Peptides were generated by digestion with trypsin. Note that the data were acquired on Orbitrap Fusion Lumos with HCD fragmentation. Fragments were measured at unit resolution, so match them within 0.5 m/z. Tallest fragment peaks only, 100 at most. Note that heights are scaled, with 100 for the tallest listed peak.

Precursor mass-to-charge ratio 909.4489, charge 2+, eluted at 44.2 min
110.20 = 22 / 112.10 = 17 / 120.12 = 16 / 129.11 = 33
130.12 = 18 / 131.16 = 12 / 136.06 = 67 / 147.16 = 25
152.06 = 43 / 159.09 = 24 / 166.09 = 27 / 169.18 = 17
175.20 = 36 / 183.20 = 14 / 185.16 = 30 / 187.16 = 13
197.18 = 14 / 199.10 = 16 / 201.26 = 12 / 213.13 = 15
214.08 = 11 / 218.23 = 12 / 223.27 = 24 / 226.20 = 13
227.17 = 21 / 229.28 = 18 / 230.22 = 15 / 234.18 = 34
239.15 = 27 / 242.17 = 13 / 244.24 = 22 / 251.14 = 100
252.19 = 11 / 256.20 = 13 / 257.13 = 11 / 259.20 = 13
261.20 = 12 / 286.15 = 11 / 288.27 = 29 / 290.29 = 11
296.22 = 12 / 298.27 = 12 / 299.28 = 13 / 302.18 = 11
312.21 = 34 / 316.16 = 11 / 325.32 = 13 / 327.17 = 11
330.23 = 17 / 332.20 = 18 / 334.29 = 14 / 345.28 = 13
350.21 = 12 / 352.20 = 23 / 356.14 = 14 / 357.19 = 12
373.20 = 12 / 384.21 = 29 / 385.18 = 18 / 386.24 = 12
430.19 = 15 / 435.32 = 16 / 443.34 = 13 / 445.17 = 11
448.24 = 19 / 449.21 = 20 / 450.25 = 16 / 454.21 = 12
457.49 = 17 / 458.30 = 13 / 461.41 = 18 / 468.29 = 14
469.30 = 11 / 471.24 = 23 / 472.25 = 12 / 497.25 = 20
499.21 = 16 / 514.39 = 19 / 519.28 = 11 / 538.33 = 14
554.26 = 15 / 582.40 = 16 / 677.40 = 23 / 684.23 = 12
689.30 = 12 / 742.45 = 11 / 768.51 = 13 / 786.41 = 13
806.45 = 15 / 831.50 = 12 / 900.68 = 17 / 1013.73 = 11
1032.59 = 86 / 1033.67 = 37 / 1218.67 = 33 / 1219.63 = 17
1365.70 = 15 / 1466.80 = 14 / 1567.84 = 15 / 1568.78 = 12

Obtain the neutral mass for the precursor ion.
1816.883 Da, found by subtracting 1.00728 from the m/z and multiplying the difference by 2.

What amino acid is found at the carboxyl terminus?
Arginine, symbol R.

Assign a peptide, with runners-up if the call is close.
LHTTFWPEEYPEIR (confident)

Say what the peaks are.
y(1) 175.20; y(2) 288.27; y(4) 514.39; y(5) 677.40; y(6) 806.45; y(7)++ 468.29; y(8) 1032.59; y(9) 1218.67; y(10) 1365.70; y(11) 1466.80; y(12) 1567.84; b(2) 251.14; b(3) 352.20; b(6) 786.41; b(3)-H2O 334.29; b(4)-H2O 435.32; b(5)-H2O 582.40; b(6)-H2O 768.51; a(2) 223.27; p-H2O++ 900.68; immonium H 110.20; immonium F 120.12; immonium Y 136.06; immonium W 159.09; y(8) 13C 1033.67; y(9) 13C 1219.63; y(12) 13C 1568.78

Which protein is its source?
Alpha-D-glucose 1-phosphate phosphatase YihX (yihX, P0A8Y3), residues 112 to 125.